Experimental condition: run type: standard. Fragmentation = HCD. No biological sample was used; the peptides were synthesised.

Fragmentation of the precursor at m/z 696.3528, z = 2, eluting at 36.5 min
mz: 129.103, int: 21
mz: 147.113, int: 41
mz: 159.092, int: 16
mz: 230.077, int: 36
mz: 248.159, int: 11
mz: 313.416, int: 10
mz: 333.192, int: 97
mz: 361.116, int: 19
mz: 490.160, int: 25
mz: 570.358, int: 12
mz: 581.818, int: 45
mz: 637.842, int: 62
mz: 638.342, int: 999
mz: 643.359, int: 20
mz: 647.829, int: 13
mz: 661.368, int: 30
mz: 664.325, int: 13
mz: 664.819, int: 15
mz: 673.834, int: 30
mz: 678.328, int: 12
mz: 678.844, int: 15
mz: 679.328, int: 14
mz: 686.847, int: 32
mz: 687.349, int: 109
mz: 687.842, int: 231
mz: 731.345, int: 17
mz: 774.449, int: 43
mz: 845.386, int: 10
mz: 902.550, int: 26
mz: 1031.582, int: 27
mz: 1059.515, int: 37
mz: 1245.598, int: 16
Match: DNMEKLNTIWK (99%)
Error: -0.3 ppm
Residues whose order the peaks leave open: D1-N2, T8-I9
Peaks accounted for: 687.842: p-NH3(2+), 687.349: p-H2O(2+), 333.192: y2, 581.818: y9(2+), 774.449: y6, 147.113: y1, 1059.515: b9, 230.077: b2, 661.368: y5, 1031.582: y8, 902.550: y7, 490.160: b4, 129.103: y1-H2O, 643.359: y5-H2O, 361.116: b3, 731.345: b6, 1245.598: b10, 159.092: W immonium, 845.386: b7